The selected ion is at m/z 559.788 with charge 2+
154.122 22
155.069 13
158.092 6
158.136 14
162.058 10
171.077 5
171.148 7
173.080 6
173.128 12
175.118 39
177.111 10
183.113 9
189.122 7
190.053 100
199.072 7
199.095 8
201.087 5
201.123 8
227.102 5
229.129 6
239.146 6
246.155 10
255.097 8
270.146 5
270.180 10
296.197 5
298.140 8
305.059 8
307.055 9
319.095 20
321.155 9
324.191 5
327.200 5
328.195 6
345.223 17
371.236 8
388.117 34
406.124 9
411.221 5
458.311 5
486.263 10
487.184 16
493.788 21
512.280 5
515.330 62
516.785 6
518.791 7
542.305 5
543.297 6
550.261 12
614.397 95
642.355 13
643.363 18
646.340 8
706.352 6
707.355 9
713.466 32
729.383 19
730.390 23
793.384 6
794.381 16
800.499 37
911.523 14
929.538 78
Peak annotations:
158.092: y1-NH3
162.058: a1
175.118: y1
190.053: b1
229.129: y2-NH3
246.155: y2
255.097: b2-CH4SO
270.180: internal-VGI
319.095: b2
328.195: y3-NH3
345.223: y3
388.117: b3-H2O
406.124: b3
458.311: y4
487.184: b4-H2O
515.330: y5
614.397: y6
713.466: y7
800.499: y8
911.523: y9-H2O
929.538: y9
Suggested sequence: [+42.0106]-M[+15.9949]ESVVGIVAR 90%
Modified residues: acetylation on the N-terminus and oxidation on M1 | Calculated monoisotopic mass: 1117.5801 Da | Cleavages seen: 9 of 9 | Taxon: Chlamydomonas reinhardtii | Precursor neutral mass: 1117.561 Da

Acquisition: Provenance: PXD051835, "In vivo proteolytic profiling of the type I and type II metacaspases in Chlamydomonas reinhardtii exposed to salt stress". The sample derives from Chlamydomonas reinhardtii. Conditions of this sample: material: cells; extract: N-terminal peptides enriched by strong cation exchange; mix: wild type (light label) and metacaspase mutant (heavy label). Protease for the digest: trypsin. MS instrument: Q Exactive HF | fragmentation: HCD.